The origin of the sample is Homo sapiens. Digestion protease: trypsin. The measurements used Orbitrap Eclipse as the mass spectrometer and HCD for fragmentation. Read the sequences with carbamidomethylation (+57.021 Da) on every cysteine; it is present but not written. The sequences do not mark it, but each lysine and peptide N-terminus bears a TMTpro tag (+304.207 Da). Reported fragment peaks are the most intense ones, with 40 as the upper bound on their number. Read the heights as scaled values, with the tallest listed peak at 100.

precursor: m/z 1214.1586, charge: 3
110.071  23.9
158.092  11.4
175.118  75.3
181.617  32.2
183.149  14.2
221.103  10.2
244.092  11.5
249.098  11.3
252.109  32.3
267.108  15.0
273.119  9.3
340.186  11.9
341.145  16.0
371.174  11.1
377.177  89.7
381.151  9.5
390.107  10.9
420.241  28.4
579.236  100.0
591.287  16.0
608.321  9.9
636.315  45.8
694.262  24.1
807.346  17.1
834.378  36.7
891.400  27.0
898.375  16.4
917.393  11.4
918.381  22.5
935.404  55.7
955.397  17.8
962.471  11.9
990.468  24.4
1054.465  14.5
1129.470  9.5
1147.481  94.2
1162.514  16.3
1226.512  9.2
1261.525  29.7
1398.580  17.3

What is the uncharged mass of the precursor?
In daltons, 3639.454, from (m/z − 1.00728) × 3.

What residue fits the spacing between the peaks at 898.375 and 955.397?
The separation is 57.022, consistent with glycine (G) at residue mass 57.021.

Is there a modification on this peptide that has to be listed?
Yes. To report: oxidation on M4.

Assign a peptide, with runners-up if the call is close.
DTDM[+15.9949]DGVGDQCDNCPLEHNPDQLDSDSDR
Confidence: 99%

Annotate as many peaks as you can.
- H immonium, 110.071
- y1-NH3, 158.092
- y1, 175.118
- internal DQ, 244.092
- internal EH-H2O, 249.098
- internal HN, 252.109
- internal EH, 267.108
- y2-NH3, 273.119
- internal PLE, 340.186
- internal PDQ, 341.145
- internal CPL, 371.174
- y3, 377.177
- internal EHN, 381.151
- internal CDN, 390.107
- b1, 420.241
- y5, 579.236
- internal PLEHN, 591.287
- a3, 608.321
- b3, 636.315
- y6, 694.262
- y7, 807.346
- b5-CH4SO, 834.378
- b6-CH4SO, 891.400
- b5, 898.375
- y8-H2O, 917.393
- y8-NH3, 918.381
- y8, 935.404
- b6, 955.397
- b7-CH4SO, 990.468
- b7, 1054.465
- y10-H2O, 1129.470
- y10, 1147.481
- b9-CH4SO, 1162.514
- b9, 1226.512
- y11, 1261.525
- y12, 1398.580